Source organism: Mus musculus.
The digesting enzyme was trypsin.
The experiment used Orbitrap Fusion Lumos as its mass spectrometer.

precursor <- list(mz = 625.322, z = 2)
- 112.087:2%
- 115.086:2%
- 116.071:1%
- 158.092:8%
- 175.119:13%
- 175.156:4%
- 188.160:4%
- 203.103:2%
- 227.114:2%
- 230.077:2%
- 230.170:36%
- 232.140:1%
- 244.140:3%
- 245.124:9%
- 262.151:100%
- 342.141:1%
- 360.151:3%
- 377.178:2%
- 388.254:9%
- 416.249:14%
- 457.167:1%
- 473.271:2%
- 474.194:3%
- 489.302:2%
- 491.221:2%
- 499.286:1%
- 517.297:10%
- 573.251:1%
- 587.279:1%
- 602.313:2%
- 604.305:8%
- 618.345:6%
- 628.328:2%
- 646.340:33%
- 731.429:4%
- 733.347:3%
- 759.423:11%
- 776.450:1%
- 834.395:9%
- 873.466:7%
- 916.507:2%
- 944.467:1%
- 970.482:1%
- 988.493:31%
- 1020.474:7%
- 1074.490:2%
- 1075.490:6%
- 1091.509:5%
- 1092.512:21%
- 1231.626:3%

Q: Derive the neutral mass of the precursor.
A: The calculation (m/z − 1.00728) × 2 returns 1248.629 Da.

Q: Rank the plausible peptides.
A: [+229.1629]-WTEINDSR (99%)

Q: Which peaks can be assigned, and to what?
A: 112.087 imm R-NH3; 158.092 y1-NH3; 175.119 y1; 230.077 int ND; 230.170 intact tag; 244.140 y2-H2O; 245.124 y2-NH3; 262.151 y2; 360.151 y3-NH3; 377.178 y3; 388.254 a1; 416.249 b1; 474.194 y4-NH3; 489.302 a2; 491.221 y4; 499.286 b2-H2O; 517.297 b2; 587.279 y5-NH3; 604.305 y5; 618.345 a3; 628.328 b3-H2O; 646.340 b3; 731.429 a4; 733.347 y6; 759.423 b4; 834.395 y7; 873.466 b5; 970.482 b6-H2O; 988.493 b6

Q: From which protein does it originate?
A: FAST kinase domain-containing protein 4 (Tbrg4, Q91YM4), residues 213 to 220.

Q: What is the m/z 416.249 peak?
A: At m/z 416.249 the ion is b1, which denotes the first residue (W), charge 1+.